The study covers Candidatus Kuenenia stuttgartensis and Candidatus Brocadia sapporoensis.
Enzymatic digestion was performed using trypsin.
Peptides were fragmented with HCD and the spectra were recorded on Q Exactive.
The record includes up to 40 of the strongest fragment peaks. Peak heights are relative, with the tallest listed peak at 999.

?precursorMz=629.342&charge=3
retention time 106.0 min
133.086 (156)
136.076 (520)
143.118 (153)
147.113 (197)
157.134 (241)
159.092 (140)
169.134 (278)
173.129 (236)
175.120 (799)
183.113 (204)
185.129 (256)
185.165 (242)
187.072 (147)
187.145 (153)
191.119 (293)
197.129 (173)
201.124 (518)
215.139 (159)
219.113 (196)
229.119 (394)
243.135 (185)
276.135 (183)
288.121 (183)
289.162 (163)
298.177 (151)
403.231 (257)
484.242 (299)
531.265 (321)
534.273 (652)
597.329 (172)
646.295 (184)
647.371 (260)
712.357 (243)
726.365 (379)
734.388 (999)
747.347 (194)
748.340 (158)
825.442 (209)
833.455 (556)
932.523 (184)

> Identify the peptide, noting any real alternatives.
- IDPVTGEIEVVSLMIDR (99%)

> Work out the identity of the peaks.
y1 at 175.120; y3 at 403.231; y4 at 534.273; y6 at 734.388; y7 at 833.455; y8 at 932.523; b2 at 229.119; b7 at 712.357; b8 at 825.442; a2 at 201.124; a3 at 298.177; int. PV-CO at 169.134; int. GE at 187.072; int. PV at 197.129; int. EI-CO at 215.139; int. EI at 243.135; int. TGE at 288.121; int. PVTGE at 484.242; int. PVTGEI at 597.329

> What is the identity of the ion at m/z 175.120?
The ion observed at m/z 175.120 is y1. It represents the last residue (R), charge 1+.